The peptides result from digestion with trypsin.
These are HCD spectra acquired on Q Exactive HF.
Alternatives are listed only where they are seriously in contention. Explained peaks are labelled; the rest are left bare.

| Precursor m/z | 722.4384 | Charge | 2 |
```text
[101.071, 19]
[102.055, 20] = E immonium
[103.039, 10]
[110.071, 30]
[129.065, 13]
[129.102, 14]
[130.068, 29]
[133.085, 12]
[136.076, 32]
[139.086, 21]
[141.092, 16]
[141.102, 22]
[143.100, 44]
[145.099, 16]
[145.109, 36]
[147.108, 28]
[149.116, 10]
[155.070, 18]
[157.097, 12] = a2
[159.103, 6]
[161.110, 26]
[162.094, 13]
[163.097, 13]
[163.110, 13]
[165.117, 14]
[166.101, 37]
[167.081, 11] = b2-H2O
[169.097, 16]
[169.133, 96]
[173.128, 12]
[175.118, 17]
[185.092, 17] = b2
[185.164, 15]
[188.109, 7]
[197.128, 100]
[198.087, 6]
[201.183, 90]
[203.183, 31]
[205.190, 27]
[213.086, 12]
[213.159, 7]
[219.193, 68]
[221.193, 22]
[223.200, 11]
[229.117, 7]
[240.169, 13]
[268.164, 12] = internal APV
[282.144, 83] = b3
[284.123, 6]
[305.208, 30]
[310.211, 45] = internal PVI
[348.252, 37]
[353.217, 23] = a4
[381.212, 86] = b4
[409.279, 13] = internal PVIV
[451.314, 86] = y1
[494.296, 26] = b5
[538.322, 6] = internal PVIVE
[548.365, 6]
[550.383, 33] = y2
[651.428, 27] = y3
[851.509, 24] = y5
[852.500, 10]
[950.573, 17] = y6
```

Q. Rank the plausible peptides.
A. (+42.01)-AAPVIVEATVK(+304.21) (secure, 99%)

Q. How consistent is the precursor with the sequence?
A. The m/z calculates to 722.4398, so the error is -2.0 ppm.

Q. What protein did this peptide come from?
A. palmitoyl-protein hydrolase (CG18815-RA, C0PV64), residues 2 to 12 (shared; other genes: 1).